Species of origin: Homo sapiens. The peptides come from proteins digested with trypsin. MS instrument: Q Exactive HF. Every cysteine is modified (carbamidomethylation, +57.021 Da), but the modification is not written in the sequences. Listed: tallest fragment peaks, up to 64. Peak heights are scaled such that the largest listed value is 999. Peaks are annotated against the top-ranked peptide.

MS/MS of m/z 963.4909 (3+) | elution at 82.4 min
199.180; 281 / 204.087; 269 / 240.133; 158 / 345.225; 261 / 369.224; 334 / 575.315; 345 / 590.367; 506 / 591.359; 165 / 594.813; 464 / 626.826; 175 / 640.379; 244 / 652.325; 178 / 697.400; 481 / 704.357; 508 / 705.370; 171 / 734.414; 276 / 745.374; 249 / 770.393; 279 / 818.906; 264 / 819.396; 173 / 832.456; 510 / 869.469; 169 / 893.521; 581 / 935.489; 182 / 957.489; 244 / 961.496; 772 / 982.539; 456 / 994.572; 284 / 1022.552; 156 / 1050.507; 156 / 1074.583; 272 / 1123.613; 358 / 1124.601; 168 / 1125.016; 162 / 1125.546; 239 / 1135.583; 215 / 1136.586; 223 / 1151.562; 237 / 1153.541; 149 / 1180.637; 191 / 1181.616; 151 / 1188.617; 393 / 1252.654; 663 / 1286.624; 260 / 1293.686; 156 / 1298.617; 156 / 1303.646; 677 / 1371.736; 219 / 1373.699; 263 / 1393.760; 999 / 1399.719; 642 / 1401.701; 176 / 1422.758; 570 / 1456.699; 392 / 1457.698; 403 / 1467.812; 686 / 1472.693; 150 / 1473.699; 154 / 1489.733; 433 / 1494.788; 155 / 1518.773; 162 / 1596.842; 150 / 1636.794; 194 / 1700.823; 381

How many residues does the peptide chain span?
Residues: 24.

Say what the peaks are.
345.225 y3 +GLR | 575.315 y5 +TE | 704.357 y6 +E | 832.456 y7 +K | 961.496 y8 +E | 1074.583 y9 +L | 1188.617 y10 +N | 594.813 y10^2+ | 1303.646 y11 +D | 652.325 y11^2+ | 1489.733 y12 +W | 745.374 y12^2+ | 1636.794 y13 +F | 818.906 y13^2+ | 640.379 b5 | 697.400 b6 +G | 893.521 b8 +PV | 994.572 b9 +T | 1123.613 b10 +Q(deam) | 1252.654 b11 +E | 626.826 b11^2+ | 1399.719 b12 +F | 1700.823 b14 +WD | 1286.624 y11-NH3 | 1472.693 y12-NH3 | 1371.736 a12 | 957.489 precursor-H2O^3+ | 1473.699 y12-NH3 isotope

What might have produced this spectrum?
* LREQLGPVTQ(deam)EFWDNLEKETEGLR, probability 98%

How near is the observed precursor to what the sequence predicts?
Theoretical m/z 963.4857; mass error +5.4 ppm.

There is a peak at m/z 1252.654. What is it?
m/z 1252.654: b11, the first 11 residues (LREQLGPVTQE), charge 1+.

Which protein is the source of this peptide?
Apolipoprotein A-I (APOA1, P02647), residues 84 to 107.

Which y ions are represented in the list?
y3, y5, y6, y7, y8, y9, y10, y11, y12 and y13.